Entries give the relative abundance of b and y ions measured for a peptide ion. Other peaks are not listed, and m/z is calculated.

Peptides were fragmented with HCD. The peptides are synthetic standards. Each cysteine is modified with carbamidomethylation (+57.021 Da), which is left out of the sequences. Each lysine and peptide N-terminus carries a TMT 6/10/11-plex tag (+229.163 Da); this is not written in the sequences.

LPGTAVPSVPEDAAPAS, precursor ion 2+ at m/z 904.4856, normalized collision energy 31
177.087 3 (y2),
274.140 100 (y3),
343.254 19 (b1),
345.177 10 (y4),
497.328 1 (b3),
598.376 5 (b4),
669.413 27 (b5),
757.336 12 (y8),
768.482 95 (b6),
952.567 10 (b8),
1040.490 5 (y11),
1051.635 52 (b9),
1277.730 1 (b11),
1392.757 4 (b12),
1463.794 4 (b13),
1534.831 11 (b14)

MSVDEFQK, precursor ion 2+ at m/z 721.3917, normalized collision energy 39
361.211 84 (b1),
376.276 93 (y1),
448.243 73 (b2),
504.334 42 (y2),
547.311 23 (b3),
651.403 40 (y3),
662.338 100 (b4),
780.445 45 (y4),
791.381 48 (b5),
895.472 22 (y5),
938.449 18 (b6),
994.541 10 (y6),
1066.508 14 (b7),
1081.573 24 (y7)

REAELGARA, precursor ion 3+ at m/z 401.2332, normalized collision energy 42
193.639 48 (b1^2),
246.156 16 (y2),
258.161 24 (b2^2),
293.679 12 (b3^2),
317.193 10 (y3),
358.200 71 (b4^2),
374.215 100 (y4),
386.271 8 (b1),
414.742 24 (b5^2),
443.253 69 (b6^2),
478.772 15 (b7^2),
487.299 60 (y5),
586.351 5 (b3),
616.341 27 (y6),
687.378 21 (y7),
715.394 13 (b4),
816.421 18 (y8),
885.499 10 (b6)